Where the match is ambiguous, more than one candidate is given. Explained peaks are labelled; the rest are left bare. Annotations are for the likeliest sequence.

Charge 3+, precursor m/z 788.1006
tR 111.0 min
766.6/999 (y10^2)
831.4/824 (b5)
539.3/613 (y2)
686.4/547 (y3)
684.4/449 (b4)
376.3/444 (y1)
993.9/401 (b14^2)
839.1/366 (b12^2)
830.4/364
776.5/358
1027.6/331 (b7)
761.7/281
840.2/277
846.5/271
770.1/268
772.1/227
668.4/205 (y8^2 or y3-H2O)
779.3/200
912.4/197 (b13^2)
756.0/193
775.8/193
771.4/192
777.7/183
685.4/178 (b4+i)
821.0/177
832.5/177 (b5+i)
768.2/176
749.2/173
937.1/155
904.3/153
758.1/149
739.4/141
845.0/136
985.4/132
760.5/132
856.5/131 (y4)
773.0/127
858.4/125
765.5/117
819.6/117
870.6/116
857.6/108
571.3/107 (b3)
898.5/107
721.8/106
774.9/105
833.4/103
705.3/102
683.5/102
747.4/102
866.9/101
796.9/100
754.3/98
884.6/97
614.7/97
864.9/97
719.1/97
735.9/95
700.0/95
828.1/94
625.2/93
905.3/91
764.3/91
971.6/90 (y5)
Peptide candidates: {"(+229.16)-NQVIFPVSYNDK(+42.01)FYK(+229.16)": "very high, 99%"}
Elemental formula: C107[13C]8H170N22[15N]2O29 | Bond coverage: 9 of 14 | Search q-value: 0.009 | Taxon: Homo sapiens | Precursor neutral mass: 2361.280 Da | Specificity: one end was not made by the enzyme | Residues the ladder does not order: N1-V3, P6-V7, S8-N10

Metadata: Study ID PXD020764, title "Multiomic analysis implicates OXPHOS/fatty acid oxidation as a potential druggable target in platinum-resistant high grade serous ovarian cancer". In terms of species, the sample is from Homo sapiens. Sample details: material: cells; health: high grade serous ovarian cancer; extract: acetyl-lysine peptide enrichment (acetylome); multiplexed conditions: cell line pairs (platinum-sensitive and resistant), carboplatin 8 h, 24 h or vehicle, plus bridge channel. Proteolysis: trypsin. Fragmentation was carried out by CID, with Orbitrap Fusion as the instrument. MS2 resolution: low (0.5 m/z tolerance).